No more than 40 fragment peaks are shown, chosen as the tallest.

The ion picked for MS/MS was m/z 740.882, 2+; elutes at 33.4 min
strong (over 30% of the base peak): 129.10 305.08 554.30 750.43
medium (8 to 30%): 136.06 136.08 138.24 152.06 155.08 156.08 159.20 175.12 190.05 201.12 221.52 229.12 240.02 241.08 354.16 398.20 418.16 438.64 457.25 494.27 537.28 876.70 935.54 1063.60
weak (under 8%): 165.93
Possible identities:
#1 [Acetyl]-M[Oxidation]DLQGKPVPPGQR - 99%
Modified residues: acetylation on the N-terminus and oxidation on M1
Molecular formula: C63H105N19O20S
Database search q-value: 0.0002
Residues the ladder does not order: G5-K6, P7-V8, P10-Q12
Ions assigned: int. PG = 155.08; y1 = 175.12; b1 = 190.05; int. DL-CO = 201.12; int. DL = 229.12; b2-CH4SO = 241.08; b2 = 305.08; b3-CH4SO = 354.16; b3 = 418.16; y4 = 457.25; y5-NH3 = 537.28; y5 = 554.30; y7 = 750.43; y9 = 935.54; y10 = 1063.60

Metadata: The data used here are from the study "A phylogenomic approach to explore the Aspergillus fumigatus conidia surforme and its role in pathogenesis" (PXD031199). Sample conditions: material: conidial surface peptides (trypsin shaving); medium: potato dextrose agar. Proteolysis was carried out with trypsin. The data come from Q Exactive HF.